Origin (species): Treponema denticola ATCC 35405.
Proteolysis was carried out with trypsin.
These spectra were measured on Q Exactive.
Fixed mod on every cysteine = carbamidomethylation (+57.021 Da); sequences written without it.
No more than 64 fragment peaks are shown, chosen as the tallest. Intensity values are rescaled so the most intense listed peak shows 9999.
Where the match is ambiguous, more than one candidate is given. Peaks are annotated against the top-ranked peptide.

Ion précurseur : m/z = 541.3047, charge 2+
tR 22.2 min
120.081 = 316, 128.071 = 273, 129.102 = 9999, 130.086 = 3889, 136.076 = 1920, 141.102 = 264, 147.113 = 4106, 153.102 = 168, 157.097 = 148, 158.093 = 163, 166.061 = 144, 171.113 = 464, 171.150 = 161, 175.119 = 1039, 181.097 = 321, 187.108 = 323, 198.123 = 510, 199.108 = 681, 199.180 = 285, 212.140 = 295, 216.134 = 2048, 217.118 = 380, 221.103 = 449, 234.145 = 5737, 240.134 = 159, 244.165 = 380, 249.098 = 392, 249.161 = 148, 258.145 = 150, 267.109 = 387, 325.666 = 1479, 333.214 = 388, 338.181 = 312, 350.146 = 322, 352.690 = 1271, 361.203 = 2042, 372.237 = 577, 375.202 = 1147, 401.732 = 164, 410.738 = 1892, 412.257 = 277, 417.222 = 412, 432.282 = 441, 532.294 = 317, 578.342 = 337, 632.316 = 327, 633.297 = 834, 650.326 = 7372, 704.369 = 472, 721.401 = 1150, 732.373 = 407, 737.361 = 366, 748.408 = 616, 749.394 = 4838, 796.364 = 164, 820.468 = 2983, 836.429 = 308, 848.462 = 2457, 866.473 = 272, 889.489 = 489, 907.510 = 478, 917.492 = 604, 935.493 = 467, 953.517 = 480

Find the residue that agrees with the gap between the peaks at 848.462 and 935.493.
The step is 87.031; serine (S) has residue mass 87.032 and matches it.

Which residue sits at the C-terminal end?
Lysine (K)

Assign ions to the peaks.
129.10: y1-H2O; 130.09: y1-NH3; 136.08: immonium Y; 147.11: y1; 187.11: int VS; 198.12: b2-H2O; 199.11: b2-NH3; 216.13: b2; 217.12: y2-NH3; 234.15: y2; 325.67: b5++; 333.21: y3; 372.24: b3; 375.20: b6++; 432.28: y4; 532.29: prec-H2O++; 632.32: b5-H2O; 633.30: b5-NH3; 650.33: b5; 721.40: a6; 732.37: b6-NH3; 749.39: b6; 820.47: a7; 848.46: b7; 866.47: y7; 917.49: b8-H2O; 935.49: b8

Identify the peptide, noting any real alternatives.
{"SKRYDVVSK": 0.99}